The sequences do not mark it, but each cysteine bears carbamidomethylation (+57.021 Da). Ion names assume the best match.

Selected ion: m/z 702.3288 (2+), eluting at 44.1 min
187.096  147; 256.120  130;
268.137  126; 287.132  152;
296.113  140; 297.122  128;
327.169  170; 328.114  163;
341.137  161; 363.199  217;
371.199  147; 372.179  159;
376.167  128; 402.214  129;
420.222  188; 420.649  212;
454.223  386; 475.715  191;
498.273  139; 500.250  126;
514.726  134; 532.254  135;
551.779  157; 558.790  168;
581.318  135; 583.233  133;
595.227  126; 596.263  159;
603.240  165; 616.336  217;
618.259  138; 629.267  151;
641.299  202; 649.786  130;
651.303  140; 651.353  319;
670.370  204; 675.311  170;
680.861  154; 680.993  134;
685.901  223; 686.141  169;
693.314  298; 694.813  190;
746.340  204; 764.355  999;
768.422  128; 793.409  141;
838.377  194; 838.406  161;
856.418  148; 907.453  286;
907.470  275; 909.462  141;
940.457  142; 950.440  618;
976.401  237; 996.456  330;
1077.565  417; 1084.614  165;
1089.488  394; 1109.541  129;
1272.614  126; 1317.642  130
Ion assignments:
y3: 371.199
y4: 500.250
y6: 764.355
y7: 950.440
y7++: 475.715
y8++: 532.254
b3: 341.137
b4: 454.223
b10++: 629.267
y6-H2O: 746.340
parent-H2O++: 693.314
Match: (pyro)-QTQLWTYESHK (good, 95%)
Formula: C64H90N16O20 | Monoisotopic mass: 1402.6517 Da | Share of listed intensity explained: 27% | Backbone bonds with an ion: 6 of 10 | Source protein: Mitochondrial glutathione transporter SLC25A40 (SLC25A40, Q8TBP6) | Protein positions: 264-274 | Protein's organism: Homo sapiens | Residues the ladder does not order: Q1-Q3, T6-Y7, S9-H10

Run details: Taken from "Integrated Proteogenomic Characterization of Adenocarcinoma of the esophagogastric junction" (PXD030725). The material is from Homo sapiens. Sample conditions: material: esophagogastric junction tissue. Digestion enzyme: trypsin. For these measurements the instrument was autoflex.